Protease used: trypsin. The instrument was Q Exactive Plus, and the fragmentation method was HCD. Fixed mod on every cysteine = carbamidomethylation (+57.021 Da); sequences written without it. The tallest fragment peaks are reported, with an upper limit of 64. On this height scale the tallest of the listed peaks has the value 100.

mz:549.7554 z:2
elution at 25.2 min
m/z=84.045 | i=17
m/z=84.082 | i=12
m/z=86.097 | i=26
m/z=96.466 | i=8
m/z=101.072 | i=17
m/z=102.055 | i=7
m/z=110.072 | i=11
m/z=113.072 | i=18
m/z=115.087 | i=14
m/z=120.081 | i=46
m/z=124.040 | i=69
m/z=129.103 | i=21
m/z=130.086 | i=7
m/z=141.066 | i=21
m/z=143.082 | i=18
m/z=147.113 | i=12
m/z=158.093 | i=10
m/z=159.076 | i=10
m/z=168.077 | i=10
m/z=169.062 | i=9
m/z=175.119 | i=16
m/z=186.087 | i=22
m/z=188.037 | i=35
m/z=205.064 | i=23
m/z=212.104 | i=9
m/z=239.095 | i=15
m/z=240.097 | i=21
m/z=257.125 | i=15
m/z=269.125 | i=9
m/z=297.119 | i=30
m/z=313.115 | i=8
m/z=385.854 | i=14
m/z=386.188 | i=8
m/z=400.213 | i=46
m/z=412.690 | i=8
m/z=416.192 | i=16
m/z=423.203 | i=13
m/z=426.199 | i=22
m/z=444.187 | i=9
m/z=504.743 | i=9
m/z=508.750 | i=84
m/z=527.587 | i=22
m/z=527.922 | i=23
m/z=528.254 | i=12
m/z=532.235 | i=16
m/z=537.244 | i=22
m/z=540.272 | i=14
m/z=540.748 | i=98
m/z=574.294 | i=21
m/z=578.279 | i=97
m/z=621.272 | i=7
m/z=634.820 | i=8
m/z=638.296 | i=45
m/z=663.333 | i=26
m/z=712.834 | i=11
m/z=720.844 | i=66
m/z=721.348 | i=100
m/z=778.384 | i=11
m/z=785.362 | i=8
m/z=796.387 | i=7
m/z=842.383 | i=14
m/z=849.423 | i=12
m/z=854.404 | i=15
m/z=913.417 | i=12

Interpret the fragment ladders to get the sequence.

The precursor at m/z 549.7554 with charge 2+ has a neutral mass of 1097.496 Da.

y series, C-terminal residue first, counted from water plus a proton (19.018):
y1 175.119: +156.101 = R
y3 423.203: +248.084 = possibly M(+15.99) + T
y4 537.244: +114.041 = N
y5 638.296: +101.052 = T
y6 785.362: +147.066 = F
y7 842.383: +57.021 = G
y8 913.417: +71.034 = A
Going from the last y ion to the whole peptide (MH+): 185.09 = possibly A + N, or G + Q

The b ions, taken from the N-terminus, build up from a proton (1.007):
b2 186.087: +185.080 = possibly A + N, or G + Q
b3 257.125: +71.038 = A

That gives [185.080 Da]AGFTN[248.084 Da]R; these steps do not settle the rest.

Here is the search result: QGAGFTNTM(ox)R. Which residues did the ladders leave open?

185.080 Da is QG, whose residues add up to 185.080.
248.084 Da is TM(ox), whose residues add up to 248.083.
Its calculated mass is 1097.492 Da, and the precursor gives 1097.496.

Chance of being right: 99%
What each peak is: 540.748 [precursor-H2O(2+)] | 120.081 [imm F] | 638.296 [y5] | 297.119 [b4-NH3] | 186.087 [b2] | 537.244 [y4] | 240.097 [b3-NH3] | 574.294 [y5-CH4SO] | 101.072 [a1] | 84.045 [imm Q-NH3] | 175.119 [y1] | 257.125 [b3] | 842.383 [y7] | 423.203 [y3] | 913.417 [y8] | 849.423 [y8-CH4SO] | 778.384 [y7-CH4SO] | 158.093 [a2] | 168.077 [b2-H2O] | 169.062 [b2-NH3] | 444.187 [b5-NH3] | 412.690 [y7-H2O(2+)] | 785.362 [y6] | 621.272 [y5-NH3]